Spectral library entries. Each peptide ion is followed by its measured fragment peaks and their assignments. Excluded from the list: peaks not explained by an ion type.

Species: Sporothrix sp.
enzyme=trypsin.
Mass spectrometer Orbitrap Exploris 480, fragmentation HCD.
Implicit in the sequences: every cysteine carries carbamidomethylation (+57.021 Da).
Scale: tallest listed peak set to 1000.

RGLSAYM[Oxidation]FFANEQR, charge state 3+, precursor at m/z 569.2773
120.081 : 1000 = imm F
136.076 : 885 = imm Y
648.348 : 424 = b6
764.369 : 277 = y6
485.284 : 267 = b5
911.435 : 227 = y7
175.119 : 211 = y1
795.383 : 191 = b7
546.263 : 148 = y4
201.123 : 121 = internal-LS
620.353 : 121 = a6
303.178 : 91 = y2
173.129 : 87 = internal-LS-CO
171.113 : 80 = internal-GL
143.118 : 67 = internal-GL-CO
468.252 : 64 = b5-NH3
158.093 : 63 = y1-NH3
457.290 : 63 = a5
Posterior probability: 99%

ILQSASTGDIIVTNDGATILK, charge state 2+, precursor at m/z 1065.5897
932.514 : 1000 = y9
1031.582 : 997 = y10
1144.668 : 801 = y11
1617.844 : 741 = y16
1429.783 : 672 = y14
199.181 : 666 = a2
230.114 : 608 = internal-GAT
602.390 : 520 = y6
1530.834 : 467 = y15
227.177 : 434 = b2
1257.729 : 402 = y12
355.236 : 393 = b3
873.434 : 334 = b9
129.103 : 325 = y1-H2O
831.455 : 308 = y8
1688.886 : 268 = y17
969.482 : 258 = b10-NH3
1775.927 : 237 = y18
Posterior probability: 99%

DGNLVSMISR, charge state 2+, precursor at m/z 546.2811
593.309 : 1000 = y5
692.376 : 771 = y6
287.099 : 650 = b3
175.119 : 559 = y1
173.056 : 196 = b2
805.468 : 155 = y7
145.061 : 138 = a2
675.356 : 133 = y6-NH3
245.128 : 124 = y2-NH3
262.149 : 118 = y2
400.186 : 102 = b4
506.275 : 101 = y4
Posterior probability: 99%